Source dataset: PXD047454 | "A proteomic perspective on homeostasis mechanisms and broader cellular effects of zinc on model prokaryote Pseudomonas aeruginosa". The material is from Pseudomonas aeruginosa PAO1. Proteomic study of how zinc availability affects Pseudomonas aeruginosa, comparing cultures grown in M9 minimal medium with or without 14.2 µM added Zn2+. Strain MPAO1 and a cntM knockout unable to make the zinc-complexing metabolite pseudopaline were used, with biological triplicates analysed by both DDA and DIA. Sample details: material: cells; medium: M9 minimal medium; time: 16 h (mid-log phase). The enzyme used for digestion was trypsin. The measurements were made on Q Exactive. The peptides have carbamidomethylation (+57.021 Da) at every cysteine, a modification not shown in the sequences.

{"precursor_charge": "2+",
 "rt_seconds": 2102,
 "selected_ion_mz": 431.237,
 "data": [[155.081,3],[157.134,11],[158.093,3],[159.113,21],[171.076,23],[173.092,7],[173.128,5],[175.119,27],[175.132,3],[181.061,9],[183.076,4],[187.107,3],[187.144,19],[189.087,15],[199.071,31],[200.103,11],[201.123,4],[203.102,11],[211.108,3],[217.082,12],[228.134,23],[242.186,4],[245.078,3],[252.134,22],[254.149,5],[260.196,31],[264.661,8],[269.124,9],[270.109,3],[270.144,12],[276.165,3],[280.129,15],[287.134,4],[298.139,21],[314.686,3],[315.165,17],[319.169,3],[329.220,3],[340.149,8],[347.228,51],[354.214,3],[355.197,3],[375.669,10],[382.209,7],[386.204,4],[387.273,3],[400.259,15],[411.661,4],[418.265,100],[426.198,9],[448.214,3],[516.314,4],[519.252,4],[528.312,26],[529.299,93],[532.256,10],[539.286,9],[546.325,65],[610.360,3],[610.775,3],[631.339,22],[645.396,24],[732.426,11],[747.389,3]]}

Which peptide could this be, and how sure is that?
ESVQASLK, very strong

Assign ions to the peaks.
int(SV-CO)	159.11
int(SV)	187.11
a2	189.09
b2-H2O	199.07
int(QA)	200.10
y4-NH3++	201.12
b2	217.08
int(VQ)	228.13
y2-H2O	242.19
y2	260.20
y5-H2O++	264.66
int(QAS-H2O)	269.12
int(QAS)	287.13
b3-H2O	298.14
y6-NH3++	314.69
int(SVQ)	315.17
y3-H2O	329.22
y3	347.23
int(SVQA)	386.20
y4-H2O	400.26
y4	418.27
b4-H2O	426.20
y5-H2O	528.31
y5-NH3	529.30
y5	546.33
y6	645.40
y7	732.43

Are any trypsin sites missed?
No site was missed.

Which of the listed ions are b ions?
b2.

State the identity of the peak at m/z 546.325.
What appears at m/z 546.325 is y5, namely the last 5 residues (QASLK), charge 1+.